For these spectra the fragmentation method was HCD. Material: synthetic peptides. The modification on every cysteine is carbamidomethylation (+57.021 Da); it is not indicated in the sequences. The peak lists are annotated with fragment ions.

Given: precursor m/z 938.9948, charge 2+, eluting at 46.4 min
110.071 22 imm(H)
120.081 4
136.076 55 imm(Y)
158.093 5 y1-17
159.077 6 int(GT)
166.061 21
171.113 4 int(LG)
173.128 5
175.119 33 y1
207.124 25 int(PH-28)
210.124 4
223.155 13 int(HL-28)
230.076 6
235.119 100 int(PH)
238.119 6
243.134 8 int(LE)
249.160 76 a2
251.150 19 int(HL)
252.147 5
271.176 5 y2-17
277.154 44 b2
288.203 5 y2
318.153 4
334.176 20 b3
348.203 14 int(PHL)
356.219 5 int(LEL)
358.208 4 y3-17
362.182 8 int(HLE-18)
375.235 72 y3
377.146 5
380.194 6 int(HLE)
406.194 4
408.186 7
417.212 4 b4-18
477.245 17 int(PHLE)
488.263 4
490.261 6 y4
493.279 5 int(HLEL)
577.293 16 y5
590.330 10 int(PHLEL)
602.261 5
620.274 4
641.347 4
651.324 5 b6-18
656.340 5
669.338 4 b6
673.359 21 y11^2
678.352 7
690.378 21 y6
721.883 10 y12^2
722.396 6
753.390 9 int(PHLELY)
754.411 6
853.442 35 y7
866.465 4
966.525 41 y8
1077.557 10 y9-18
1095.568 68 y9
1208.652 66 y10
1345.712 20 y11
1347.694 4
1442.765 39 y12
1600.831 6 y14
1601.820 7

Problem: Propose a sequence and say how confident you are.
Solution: YLGTPHLELYLSDSLR
Confidence: firm
Next best: none in contention